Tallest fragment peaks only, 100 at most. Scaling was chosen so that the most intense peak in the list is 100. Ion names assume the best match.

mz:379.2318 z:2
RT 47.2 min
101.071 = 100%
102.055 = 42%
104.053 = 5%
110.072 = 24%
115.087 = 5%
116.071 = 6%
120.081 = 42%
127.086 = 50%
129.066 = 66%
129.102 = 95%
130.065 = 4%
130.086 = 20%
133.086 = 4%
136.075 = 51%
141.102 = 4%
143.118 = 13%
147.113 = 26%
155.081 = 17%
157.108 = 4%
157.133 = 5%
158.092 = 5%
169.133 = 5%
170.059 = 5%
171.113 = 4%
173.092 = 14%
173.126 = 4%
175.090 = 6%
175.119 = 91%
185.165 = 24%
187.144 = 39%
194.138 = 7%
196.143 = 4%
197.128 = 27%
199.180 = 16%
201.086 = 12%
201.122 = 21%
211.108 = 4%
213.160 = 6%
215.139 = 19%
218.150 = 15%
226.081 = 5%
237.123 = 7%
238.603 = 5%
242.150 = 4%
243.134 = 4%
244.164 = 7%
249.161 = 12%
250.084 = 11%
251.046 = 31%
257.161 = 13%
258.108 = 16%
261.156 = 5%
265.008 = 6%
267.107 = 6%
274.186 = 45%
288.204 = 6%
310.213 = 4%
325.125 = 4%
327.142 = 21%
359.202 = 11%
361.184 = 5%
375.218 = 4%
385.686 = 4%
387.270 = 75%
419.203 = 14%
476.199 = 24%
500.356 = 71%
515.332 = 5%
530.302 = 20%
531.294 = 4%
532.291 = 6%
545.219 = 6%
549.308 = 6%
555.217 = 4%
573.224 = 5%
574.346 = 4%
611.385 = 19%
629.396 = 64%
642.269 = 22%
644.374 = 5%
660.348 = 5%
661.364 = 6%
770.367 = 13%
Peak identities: [(175.119, "y1 +R"), (288.204, "y2 +I"), (500.356, "y4 +VL"), (629.396, "y5 +E"), (129.066, "b2 +AG"), (258.108, "b3 +E"), (157.108, "y1-H2O"), (158.092, "y1-NH3"), (611.385, "y5-H2O"), (101.071, "a2"), (102.055, "imm(E)")]
Leading candidate: AGEVLIR
Match probability: 0.55
Runners-up: anything else 0.45

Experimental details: Digestion of the proteins employed trypsin. Peptides were fragmented with HCD and the spectra were recorded on Q Exactive HF.